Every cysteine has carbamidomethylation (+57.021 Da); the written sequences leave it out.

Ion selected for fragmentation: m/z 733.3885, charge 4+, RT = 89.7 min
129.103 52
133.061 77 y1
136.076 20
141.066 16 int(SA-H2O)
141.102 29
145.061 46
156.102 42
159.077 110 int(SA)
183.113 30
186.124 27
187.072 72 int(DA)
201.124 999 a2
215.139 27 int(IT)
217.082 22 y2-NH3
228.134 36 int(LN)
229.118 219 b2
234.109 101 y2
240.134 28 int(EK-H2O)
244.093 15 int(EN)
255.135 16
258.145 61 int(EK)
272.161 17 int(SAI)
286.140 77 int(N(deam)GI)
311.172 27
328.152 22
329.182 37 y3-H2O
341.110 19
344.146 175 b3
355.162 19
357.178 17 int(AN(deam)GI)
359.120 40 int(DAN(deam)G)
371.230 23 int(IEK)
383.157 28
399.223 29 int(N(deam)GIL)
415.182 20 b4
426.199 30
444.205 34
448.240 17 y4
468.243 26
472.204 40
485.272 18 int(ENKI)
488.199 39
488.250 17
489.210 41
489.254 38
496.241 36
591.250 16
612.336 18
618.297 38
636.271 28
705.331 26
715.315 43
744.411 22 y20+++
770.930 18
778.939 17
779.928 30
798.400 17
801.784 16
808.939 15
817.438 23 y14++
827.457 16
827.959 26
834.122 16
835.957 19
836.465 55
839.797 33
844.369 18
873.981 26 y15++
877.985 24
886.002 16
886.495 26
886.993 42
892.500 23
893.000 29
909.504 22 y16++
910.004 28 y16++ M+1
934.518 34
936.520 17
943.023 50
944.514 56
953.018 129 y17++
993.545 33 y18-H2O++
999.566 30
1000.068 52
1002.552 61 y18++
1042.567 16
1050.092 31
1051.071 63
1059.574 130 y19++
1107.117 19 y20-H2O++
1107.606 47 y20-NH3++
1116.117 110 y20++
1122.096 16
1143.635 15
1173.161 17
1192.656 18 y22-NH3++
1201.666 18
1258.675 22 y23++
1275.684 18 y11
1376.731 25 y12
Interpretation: DIDAN(deam)GILNVSAIEKTTNKENKITITN
Certainty: good
Close rivals: none close
Formula: C124H212N34O47 | Calculated mass: 2929.5244 Da | Precursor mass error: +0.2 ppm | Matched intensity: 63% | Order taken from the database: D1-I2, N5-I7, E14-K15, T17-I23, T24-I25

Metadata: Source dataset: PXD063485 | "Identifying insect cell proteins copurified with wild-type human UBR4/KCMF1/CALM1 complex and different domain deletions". Sample origin: Trichoplusia ni. Protease used: Asp-N. Spectra from Orbitrap Exploris 480, fragmentation method HCD.